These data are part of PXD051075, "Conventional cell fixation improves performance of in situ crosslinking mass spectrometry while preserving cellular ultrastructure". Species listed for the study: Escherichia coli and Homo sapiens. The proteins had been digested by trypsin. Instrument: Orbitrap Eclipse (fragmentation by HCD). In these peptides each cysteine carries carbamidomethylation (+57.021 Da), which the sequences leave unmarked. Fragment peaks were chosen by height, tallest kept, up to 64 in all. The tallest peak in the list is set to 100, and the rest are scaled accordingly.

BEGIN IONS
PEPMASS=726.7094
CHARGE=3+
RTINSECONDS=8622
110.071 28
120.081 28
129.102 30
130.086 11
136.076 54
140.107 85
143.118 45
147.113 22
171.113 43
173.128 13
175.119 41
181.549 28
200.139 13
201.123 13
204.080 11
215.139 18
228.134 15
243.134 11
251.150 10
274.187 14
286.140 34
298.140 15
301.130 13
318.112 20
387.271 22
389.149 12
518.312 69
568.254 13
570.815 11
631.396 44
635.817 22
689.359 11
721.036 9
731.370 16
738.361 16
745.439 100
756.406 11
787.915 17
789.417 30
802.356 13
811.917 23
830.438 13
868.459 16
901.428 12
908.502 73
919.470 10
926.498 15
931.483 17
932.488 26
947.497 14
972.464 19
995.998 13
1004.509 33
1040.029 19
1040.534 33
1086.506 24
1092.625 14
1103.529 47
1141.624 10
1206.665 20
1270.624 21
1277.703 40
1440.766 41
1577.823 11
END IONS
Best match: VADMALHYANK(prop)YNIMLVR - probable
PTMs: propionylation on K11
Chemical formula: C98H156N26O26S2
Intensity explained: 65%
Bond coverage: 15 of 17
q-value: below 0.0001
From protein: T-complex protein 1 subunit theta (CCT8, P50990)
Position in protein: 297-314
Species: Homo sapiens
Assigned peaks:
* 175.119 = y1+
* 274.187 = y2+
* 387.271 = y3+
* 518.312 = y4+
* 631.396 = y5+
* 745.439 = y6+
* 908.502 = y7+
* 1092.625 = y8+
* 1206.665 = y9+
* 1277.703 = y10+
* 1440.766 = y11+
* 1577.823 = y12+
* 789.417 = y12++
* 1004.509 = y16++
* 1040.029 = y17++
* 171.113 = b2+
* 286.140 = b3+
* 738.361 = b7+
* 901.428 = b8+
* 972.464 = b9+
* 1086.506 = b10+
* 1270.624 = b11+
* 635.817 = b11++
* 995.998 = y16-NH3++
* 143.118 = a2+
* 721.036 = prec-NH3+++
* 200.139 = internal NI-CO
* 228.134 = internal NI
* 251.150 = internal LH
* 301.130 = internal HY
* 318.112 = internal ADM
* 389.149 = internal ADMA
* 110.071 = H immonium
* 136.076 = Y immonium
* 1040.534 = y17++ iso1